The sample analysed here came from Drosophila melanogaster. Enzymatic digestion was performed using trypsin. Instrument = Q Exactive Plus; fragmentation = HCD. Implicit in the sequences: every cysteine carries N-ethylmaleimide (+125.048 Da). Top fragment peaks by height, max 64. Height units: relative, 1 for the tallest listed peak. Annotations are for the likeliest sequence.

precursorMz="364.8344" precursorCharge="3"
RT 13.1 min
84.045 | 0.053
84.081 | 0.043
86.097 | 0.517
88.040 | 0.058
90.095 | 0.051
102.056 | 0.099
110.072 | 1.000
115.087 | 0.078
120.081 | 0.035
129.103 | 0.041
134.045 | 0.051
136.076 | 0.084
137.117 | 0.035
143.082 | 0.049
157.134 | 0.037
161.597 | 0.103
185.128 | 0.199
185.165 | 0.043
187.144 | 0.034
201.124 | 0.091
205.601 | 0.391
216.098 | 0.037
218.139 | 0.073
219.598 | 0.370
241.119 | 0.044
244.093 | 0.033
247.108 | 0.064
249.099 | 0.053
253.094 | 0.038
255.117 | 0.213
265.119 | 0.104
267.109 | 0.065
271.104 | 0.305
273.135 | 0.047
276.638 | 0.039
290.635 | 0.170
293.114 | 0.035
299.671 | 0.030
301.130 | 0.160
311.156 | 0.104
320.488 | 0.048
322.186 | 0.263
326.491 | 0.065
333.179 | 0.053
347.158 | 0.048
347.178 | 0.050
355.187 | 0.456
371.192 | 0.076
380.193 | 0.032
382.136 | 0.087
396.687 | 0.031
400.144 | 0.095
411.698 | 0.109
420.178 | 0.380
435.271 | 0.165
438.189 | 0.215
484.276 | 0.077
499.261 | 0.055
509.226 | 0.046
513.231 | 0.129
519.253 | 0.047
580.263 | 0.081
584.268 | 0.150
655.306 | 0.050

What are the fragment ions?
110.072,H immonium
86.097,L/I immonium
420.178,b3-H2O
219.598,b3++
271.104,y2
438.189,b3
255.117,b4++
185.128,internal AI
290.635,b5++
301.130,b2
584.268,y5
513.231,y4
411.698,b7++
102.056,E immonium
400.144,y3
382.136,y3-H2O
136.076,Y immonium
580.263,b5
115.087,internal AA-CO
267.109,internal EH
88.040,D immonium
249.099,internal EH-H2O
84.045,E-H2O immonium
134.045,y1
347.178,b6++
655.306,y6
143.082,internal AA
273.135,a2
509.226,b4
253.094,y2-H2O
157.134,internal AI-CO
380.193,internal IEH
396.687,y7++

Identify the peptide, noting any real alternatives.
HYHAAIEHD
Estimated probability: 99%